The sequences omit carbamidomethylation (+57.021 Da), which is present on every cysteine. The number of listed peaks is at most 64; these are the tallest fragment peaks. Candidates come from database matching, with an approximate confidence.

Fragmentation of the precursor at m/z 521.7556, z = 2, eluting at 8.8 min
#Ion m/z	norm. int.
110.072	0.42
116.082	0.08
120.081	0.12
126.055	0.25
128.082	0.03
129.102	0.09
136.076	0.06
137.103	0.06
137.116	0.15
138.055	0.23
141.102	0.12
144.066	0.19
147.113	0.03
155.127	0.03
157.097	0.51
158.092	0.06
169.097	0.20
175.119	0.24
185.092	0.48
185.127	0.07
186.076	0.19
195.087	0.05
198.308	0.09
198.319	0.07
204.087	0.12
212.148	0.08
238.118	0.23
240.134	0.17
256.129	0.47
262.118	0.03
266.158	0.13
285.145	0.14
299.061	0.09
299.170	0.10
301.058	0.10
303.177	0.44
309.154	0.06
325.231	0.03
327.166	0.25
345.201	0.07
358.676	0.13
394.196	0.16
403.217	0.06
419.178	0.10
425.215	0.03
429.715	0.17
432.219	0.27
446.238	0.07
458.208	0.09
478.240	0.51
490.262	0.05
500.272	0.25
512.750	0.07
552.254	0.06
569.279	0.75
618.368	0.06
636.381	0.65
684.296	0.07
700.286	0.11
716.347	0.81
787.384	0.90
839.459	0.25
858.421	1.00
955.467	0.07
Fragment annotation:
110.072 H immonium
120.081 F immonium
141.102 internal PA-CO
157.097 a2
158.092 y1-NH3
169.097 internal PA
175.119 y1
185.092 b2
238.118 b3-H2O
240.134 internal PAA
256.129 b3
285.145 y4^2
299.170 a4
303.177 y2
309.154 b4-H2O
327.166 b4
358.676 y5^2
394.196 y6^2
429.715 y7^2
432.219 y3
478.240 y8^2
512.750 prec-H2O^2
552.254 y4-NH3
569.279 y4
716.347 y5
787.384 y6
858.421 y7
955.467 y8
Possible identities:
1) SPAAFHEQR: 0.99
Chemical formula: C45H67N15O14; Calculated monoisotopic mass: 1041.4992 Da; Error: -2.4 ppm; Share of listed intensity explained: 68%; Bond coverage: 8 of 8; Taxon: Homo sapiens

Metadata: The specimen is from Homo sapiens. Sample conditions: strain: HEK293; material: cells; extract: total proteome; method: SILAC labelling; fraction: 13. For digestion, trypsin was used. Dissociation method: HCD.